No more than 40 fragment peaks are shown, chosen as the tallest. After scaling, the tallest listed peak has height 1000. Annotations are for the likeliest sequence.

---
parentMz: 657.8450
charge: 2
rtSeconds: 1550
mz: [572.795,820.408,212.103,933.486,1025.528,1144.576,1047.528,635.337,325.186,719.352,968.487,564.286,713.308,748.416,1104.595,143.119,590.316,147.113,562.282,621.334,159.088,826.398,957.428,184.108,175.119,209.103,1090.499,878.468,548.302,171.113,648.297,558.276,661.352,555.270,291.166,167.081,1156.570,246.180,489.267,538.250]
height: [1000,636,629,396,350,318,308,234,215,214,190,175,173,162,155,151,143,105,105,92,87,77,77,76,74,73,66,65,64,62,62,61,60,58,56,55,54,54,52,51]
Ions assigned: 147.113 y1 +K, 246.180 y2 +V, 489.267 y4 +DQ, 590.316 y5 +T, 719.352 y6 +E, 820.408 y7 +T, 933.486 y8 +I, 1047.528 y9 +N, 1144.576 y10 +P, 572.795 y10²⁺, 171.113 b2 +AV, 564.286 y10-NH3²⁺, 143.119 a2, 184.108 int PN-CO, 212.103 int PN, 325.186 int PNI
Top candidate: AVPNITETDQVK (99%)
Molecular formula: C56H95N15O21
Bonds covered: 9 of 11
Neutral mass: 1313.675 Da

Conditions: The sample originates from Arabidopsis thaliana. The study asks how the disordered TPLATE complex subunits AtEH1 and AtEH2 drive biomolecular condensation during clathrin-mediated endocytosis in plants. Proximity labelling with AtEH1 fused to TurboID in Arabidopsis cell suspension cultures identified proximal proteins, compared against a large set of TurboID experiments with unrelated baits. Experimental condition: strain: PSB-D; material: cell suspension culture. The proteins were cleaved with trypsin. The instrument in this experiment was Q Exactive.